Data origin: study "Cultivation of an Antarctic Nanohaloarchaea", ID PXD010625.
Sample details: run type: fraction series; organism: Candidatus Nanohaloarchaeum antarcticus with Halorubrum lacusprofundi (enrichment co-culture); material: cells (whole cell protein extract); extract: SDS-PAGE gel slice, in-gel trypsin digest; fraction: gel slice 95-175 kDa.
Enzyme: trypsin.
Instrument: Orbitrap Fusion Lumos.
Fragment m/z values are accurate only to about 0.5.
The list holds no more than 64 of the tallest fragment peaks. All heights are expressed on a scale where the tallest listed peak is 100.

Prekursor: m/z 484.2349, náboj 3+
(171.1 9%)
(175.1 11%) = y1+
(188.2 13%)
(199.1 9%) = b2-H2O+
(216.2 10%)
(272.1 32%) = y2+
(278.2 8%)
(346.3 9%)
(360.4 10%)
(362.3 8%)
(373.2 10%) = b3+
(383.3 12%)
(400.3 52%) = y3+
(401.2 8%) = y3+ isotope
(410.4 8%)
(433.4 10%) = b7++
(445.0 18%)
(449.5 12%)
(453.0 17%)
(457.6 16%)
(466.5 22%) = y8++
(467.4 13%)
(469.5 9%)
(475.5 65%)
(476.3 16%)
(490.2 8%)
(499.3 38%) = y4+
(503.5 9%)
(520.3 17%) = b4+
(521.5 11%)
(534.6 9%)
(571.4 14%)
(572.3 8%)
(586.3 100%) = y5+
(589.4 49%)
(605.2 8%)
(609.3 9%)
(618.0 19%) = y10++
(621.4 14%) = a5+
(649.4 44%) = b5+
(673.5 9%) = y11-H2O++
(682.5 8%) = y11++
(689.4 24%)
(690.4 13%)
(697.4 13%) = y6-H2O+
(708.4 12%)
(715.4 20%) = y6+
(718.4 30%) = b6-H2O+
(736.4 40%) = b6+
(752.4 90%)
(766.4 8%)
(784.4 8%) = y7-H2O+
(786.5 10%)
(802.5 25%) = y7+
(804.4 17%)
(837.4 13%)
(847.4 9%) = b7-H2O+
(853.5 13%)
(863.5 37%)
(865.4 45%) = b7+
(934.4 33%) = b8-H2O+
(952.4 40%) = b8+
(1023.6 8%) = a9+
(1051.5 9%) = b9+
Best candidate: SERFESESVQPR
Match probability: 0.99
Molecular formula: C60H95N19O23 | Monoisotopic mass: 1449.6848 Da | Share of listed intensity explained: 53% | Bond coverage: 11 of 11 | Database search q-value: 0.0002 | Observed mass: 1449.683 Da | Order not shown by the fragments: none